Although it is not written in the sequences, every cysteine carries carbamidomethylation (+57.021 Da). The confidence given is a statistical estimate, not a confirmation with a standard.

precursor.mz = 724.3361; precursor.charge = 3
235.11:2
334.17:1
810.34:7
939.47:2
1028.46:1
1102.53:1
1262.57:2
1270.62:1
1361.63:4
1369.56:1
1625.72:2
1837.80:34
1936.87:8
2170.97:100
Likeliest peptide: SFVPDKGAHYCVPCYENK
Probability correct: 90%
Other candidates: none
Mods: only the fixed ones
Formula: C96H139N25O29S2
Monoisotopic mass: 2169.9612 Da
Matched intensity: 98%
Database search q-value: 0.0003
Source protein: Four and a half LIM domains protein 3 (FHL3, Q13643)
Neutral mass: 2169.986 Da
Stretches of unproven order: S1-F2, P4-D5, K6-A8, P13-K18
Peaks accounted for:
- b_2, 235.11
- b_3, 334.17
- y_6, 810.34
- b_9, 939.47
- b_10, 1102.53
- b_11, 1262.57
- b_12, 1361.63
- y_10, 1369.56
- y_13, 1625.72
- y_15, 1837.80
- y_16, 1936.87
- parent, 2170.97

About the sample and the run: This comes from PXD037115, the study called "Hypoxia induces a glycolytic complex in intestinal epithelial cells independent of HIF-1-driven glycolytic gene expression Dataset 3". Sample source (organism): Homo sapiens. Recorded for this sample: strain: Caco-2; material: cells. The proteins were cleaved with trypsin. Instrument of acquisition: Q Exactive. These are deconvoluted peaks, so an ion of higher charge, the precursor included, can appear at its 1+ m/z.